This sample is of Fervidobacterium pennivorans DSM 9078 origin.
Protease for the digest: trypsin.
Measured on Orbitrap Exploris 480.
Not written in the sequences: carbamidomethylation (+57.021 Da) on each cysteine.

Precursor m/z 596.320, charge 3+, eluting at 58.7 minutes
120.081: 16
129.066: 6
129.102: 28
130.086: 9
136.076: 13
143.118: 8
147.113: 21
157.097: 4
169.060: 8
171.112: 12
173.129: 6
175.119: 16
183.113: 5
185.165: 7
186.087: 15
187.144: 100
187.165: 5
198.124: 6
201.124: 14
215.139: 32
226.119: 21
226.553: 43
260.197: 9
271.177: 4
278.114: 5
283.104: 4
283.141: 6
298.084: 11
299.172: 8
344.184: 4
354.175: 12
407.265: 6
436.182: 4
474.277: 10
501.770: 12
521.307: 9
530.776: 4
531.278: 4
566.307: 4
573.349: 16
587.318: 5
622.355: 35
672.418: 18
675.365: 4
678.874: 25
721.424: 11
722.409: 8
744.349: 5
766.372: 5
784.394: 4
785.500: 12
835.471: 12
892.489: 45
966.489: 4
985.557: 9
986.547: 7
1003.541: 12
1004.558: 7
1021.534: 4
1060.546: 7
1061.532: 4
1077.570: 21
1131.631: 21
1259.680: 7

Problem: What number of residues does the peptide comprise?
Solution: It has 16 residues.

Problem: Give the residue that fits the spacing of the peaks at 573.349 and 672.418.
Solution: A difference of 99.069 is observed; it matches valine (V), residue mass 99.068.

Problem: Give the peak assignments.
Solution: y1 (175.119), a2 (187.144), b2 (215.139), internal PQG (283.141), b3 (344.184), internal PQGA (354.175), y4 (474.277), y10 2+ (566.307), y5 (573.349), y6 (672.418), y12 2+ (678.874), b8-H2O (766.372), b8 (784.394), y7 (785.500), y8-NH3 (986.547), y10 (1131.631), y11 (1259.680)

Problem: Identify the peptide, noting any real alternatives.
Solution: TLESPQGAW(diox)IVVNGKR (fairly high)

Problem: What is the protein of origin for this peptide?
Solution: 8-amino-7-ketopelargonate synthase (Ferpe_1636, H9UDV1), residues 25 to 40.

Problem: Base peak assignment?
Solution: m/z 187.144 is assigned as a2, that is, the first 2 residues (TL), charge 1+, minus CO.

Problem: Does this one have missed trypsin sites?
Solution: 1 in total, after K15.

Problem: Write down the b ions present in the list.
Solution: b2, b3 and b8.